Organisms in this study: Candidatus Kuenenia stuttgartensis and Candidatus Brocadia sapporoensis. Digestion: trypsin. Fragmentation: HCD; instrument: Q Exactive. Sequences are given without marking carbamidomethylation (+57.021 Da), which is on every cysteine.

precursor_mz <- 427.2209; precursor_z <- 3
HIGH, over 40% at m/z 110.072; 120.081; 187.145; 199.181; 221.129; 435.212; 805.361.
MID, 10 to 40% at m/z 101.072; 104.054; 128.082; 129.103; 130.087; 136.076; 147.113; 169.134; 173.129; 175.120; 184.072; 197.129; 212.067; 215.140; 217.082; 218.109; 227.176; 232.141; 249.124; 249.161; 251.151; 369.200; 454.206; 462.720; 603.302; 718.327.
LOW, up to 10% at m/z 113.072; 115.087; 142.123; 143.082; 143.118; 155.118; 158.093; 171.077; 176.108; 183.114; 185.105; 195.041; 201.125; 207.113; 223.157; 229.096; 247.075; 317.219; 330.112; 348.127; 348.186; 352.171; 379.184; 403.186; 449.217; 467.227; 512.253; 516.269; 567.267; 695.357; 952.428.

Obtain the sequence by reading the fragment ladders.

Precursor m/z 427.2209, charge 3+, neutral mass 1278.641 Da.

y series, C-terminal end first, starting from the mass of water plus a proton (19.018):
y1 175.120: +156.102 = R
y2 232.141: +57.021 = G
y3 369.200: +137.059 = H
y4 516.269: +147.069 = F
y5 603.302: +87.033 = S
y6 718.327: +115.025 = D
y7 805.361: +87.034 = S
y8 952.428: +147.067 = F
Remainder from the last y ion to MH+: 327.22 = a gap of unknown composition

Sequence with mass gaps: <gap 327.22>FSDSFHGR.

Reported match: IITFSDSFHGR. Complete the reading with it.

327.22: IIT, 327.216 by calculation
The peptide's calculated mass is 1278.636 Da.

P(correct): 0.99
Assignments: 110.072 (Imm-H) | 120.081 (Imm-F) | 158.093 (y1-NH3) | 175.120 (y1) | 185.105 (y3^2+) | 199.181 (a2) | 227.176 (b2) | 232.141 (y2) | 352.171 (y3-NH3) | 369.200 (y3) | 403.186 (y7^2+) | 516.269 (y4) | 603.302 (y5) | 718.327 (y6) | 805.361 (y7) | 952.428 (y8)